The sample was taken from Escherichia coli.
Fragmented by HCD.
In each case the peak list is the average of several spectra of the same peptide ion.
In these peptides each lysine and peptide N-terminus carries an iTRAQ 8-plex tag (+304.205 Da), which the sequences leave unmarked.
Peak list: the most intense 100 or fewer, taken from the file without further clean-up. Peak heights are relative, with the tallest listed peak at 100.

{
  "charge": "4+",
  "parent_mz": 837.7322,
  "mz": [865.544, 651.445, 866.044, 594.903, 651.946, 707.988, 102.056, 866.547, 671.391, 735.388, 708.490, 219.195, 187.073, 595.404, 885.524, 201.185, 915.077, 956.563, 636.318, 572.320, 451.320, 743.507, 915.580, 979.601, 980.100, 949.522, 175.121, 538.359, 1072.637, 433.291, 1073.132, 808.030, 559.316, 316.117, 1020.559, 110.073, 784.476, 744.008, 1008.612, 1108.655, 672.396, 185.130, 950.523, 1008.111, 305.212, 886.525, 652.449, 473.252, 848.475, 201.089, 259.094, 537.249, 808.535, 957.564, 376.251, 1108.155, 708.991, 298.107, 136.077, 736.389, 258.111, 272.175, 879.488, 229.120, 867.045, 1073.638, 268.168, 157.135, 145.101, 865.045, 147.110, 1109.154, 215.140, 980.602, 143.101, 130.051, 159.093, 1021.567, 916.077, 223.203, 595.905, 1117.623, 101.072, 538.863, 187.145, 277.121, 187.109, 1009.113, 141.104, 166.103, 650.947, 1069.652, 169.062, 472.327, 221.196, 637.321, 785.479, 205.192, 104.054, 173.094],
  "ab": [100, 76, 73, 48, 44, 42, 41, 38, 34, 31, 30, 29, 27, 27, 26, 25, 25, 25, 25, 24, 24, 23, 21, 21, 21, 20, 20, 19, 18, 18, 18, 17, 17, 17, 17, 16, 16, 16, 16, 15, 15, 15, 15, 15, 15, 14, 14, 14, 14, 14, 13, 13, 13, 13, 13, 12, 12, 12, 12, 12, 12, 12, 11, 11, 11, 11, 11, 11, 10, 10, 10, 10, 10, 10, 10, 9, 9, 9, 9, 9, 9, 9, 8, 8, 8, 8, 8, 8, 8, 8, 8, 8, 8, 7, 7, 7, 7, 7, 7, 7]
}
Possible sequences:
#1 AGKPLLIIAEDVEGEALATLVVNTM[+15.9949]R - confident
Mods: oxidation on M25; Molecular formula: C134[13C]14H255N37[15N]2O45S; Monoisotopic mass: 3346.8995 Da; Intensity explained: 70%; Bonds covered: 20 of 25; Protein match: Chaperonin GroEL (groEL, P0A6F5); Location: 243-268; Organism: Escherichia coli; Order taken from the database: G2-K3, P4-L5, D11-V12, N23-M25
Identified fragments: 102.056 = imm. E, 104.054 = imm. M, 145.101 = int AT-28, 157.135 = int IA-28, 169.062 = int EG-18, 173.094 = int AT, 175.121 = y1, 185.130 = int IA, 187.073 = int EG, 187.145 = int TL-28, 201.089 = int AE, 215.140 = int TL, 229.120 = int VE, 258.111 = int GEA, 298.107 = int AED-18, 305.212 = whole tag, 316.117 = int AED, 376.251 = b1, 433.291 = b3^2, 473.252 = y4-64, 537.249 = y4, 538.359 = b5^2, 538.863 = b5^2+i, 572.320 = y5-64, 594.903 = b6^2, 595.404 = b6^2+i, 595.905 = b6^2+2i, 636.318 = y5, 637.321 = y5+i, 651.445 = b7^2, 651.946 = b7^2+i, 652.449 = b7^2+2i, 671.391 = y6-64, 672.396 = y6-64+i, 707.988 = b8^2, 708.490 = b8^2+i, 708.991 = b8^2+2i, 735.388 = y6, 736.389 = y6+i, 743.507 = b9^2, 744.008 = b9^2+i, 784.476 = y7-64, 785.479 = y7-64+i, 808.030 = b10^2, 808.535 = b10^2+i, 848.475 = y7, 885.524 = y8-64, 886.525 = y8-64+i, 915.077 = b12^2, 915.580 = b12^2+i, 916.077 = b12^2+2i, 949.522 = y8, 950.523 = y8+i, 956.563 = y9-64, 957.564 = y9-64+i, 979.601 = b13^2, 980.100 = b13^2+i, 980.602 = b13^2+2i, 1008.111 = b14^2, 1008.612 = b14^2+i, 1009.113 = b14^2+2i, 1020.559 = y9, 1021.567 = y9+i, 1069.652 = y10-64, 1072.637 = b15^2, 1073.132 = b15^2+i, 1073.638 = b15^2+2i, 1108.155 = b16^2, 1108.655 = b16^2+i, 1109.154 = b16^2+2i